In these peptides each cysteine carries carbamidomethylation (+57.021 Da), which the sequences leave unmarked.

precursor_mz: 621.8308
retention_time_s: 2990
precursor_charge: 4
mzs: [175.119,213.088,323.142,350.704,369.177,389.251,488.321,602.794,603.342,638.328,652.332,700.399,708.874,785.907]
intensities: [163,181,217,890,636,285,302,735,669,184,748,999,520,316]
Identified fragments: {"175.119": "y1", "389.251": "y3", "488.321": "y4", "603.342": "y5", "700.399": "y6", "350.704": "y6^2", "602.794": "b12^2", "652.332": "b13^2", "708.874": "b14^2", "785.907": "b16^2", "213.088": "DP internal", "369.177": "PGVD internal"}
Possible identities: {"AAEGHIFNLGHGVLPGVDPDVLTR": 0.90}
Modifications: none
Precursor mass error: +0.8 ppm
Cleavages seen: 9 of 23
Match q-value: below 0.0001
Protein: Uroporphyrinogen decarboxylase (hemE, A0A9R0NV03)
Location: 325-348
Precursor neutral mass: 2483.294 Da
Residues the ladder does not order: A1-G12, P15-G16, V17-D18, L22-T23

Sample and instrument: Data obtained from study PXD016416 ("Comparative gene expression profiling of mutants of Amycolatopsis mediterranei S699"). The sample comes from Amycolatopsis mediterranei S699. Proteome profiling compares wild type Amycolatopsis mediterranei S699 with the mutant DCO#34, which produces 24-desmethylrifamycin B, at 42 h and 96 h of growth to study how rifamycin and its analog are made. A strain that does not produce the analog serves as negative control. Sample details: material: cells. Protease for the digest: trypsin. Spectra from Q Exactive.